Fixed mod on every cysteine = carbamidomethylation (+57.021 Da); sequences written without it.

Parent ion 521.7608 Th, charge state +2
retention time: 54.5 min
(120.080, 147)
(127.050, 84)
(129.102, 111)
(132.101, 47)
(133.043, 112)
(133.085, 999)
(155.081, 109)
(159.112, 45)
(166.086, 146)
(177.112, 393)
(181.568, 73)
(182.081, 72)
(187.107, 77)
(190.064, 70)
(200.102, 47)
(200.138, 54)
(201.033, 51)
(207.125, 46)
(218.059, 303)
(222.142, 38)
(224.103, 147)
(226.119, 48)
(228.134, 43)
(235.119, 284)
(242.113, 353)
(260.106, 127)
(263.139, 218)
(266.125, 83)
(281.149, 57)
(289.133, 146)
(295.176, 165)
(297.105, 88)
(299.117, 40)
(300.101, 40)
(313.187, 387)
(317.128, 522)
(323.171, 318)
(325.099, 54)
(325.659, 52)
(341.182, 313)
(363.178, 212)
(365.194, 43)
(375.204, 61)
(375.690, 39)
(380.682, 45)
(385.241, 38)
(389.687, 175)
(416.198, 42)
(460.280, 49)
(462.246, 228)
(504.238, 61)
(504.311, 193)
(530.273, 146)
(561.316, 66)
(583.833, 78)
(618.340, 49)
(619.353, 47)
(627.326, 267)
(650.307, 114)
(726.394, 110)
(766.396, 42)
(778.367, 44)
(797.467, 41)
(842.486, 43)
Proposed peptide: CGVVPHQVF
Confidence in the match: 99%
Modifications: only the fixed ones; Theoretical neutral mass: 1041.5066 Da; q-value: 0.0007; Source protein: SH2 domain-containing protein 5 (SH2D5, Q6ZV89); Measured neutral mass: 1041.507 Da
Interpreted peaks: y1 at 166.086, y4 at 530.273, y5 at 627.326, y6 at 726.394, b2 at 218.059, b3 at 317.128, b4 at 416.198, b6 at 650.307, b6(2+) at 325.659, b7 at 778.367, b7(2+) at 389.687, y3-H2O at 375.204, b3-H2O at 299.117, b7-H2O(2+) at 380.682, a1 at 133.043, a2 at 190.064, a3 at 289.133, int PHQ at 363.178, int HQV at 365.194, int VPHQ at 462.246, imm. F at 120.080

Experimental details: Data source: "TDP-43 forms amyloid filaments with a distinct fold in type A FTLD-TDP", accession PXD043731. Taxon: Homo sapiens. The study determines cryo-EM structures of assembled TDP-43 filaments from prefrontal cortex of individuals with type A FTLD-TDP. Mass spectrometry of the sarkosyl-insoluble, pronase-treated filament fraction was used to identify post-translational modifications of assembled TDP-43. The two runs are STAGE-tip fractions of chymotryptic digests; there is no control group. Sarkosyl-insoluble, pronase-treated TDP-43 filaments dissolved in HFIP, reduced, alkylated, chymotrypsin-digested, STAGE-tip fractionated; nanoLC C18 (HSS T3) on Orbitrap Eclipse, DDA HCD MS2. Proteins were digested with chymotrypsin. MS2 spectra: HCD, acquired on Orbitrap Eclipse.